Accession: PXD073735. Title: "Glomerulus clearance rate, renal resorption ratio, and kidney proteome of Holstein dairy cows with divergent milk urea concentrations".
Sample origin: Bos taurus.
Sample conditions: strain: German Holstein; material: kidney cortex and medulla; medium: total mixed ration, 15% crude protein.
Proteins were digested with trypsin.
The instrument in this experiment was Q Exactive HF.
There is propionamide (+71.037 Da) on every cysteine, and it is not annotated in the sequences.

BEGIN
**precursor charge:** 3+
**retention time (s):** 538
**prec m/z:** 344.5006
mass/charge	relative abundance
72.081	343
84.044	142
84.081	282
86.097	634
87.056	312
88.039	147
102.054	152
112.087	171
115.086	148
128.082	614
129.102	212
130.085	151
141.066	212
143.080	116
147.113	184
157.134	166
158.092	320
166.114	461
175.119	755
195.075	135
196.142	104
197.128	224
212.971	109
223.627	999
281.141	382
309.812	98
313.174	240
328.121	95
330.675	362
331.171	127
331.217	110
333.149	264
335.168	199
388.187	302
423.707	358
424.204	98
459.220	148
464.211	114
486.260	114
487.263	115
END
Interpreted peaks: 72.081 -> immonium V, 87.056 -> a1, 88.039 -> immonium D, 112.087 -> immonium R-17, 115.086 -> internal-AA-28, 143.080 -> internal-AA, 158.092 -> a2, 166.114 -> y2(2+), 175.119 -> y1, 223.627 -> y3(2+), 281.141 -> y4(2+), 330.675 -> y5(2+), 331.217 -> y2, 388.187 -> y6(2+), 423.707 -> y7(2+)
Peptide matches:
1) NAADVDDRR, probability 99%
Mods: none
Monoisotopic mass: 1030.4792 Da
Mass error: +0.8 ppm
Backbone bonds with an ion: 7 of 8
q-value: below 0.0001
Protein: Calmin (CLMN, A0A3Q1M7W6)
Location: 989-997
Organism: Bos taurus
Neutral mass: 1030.480 Da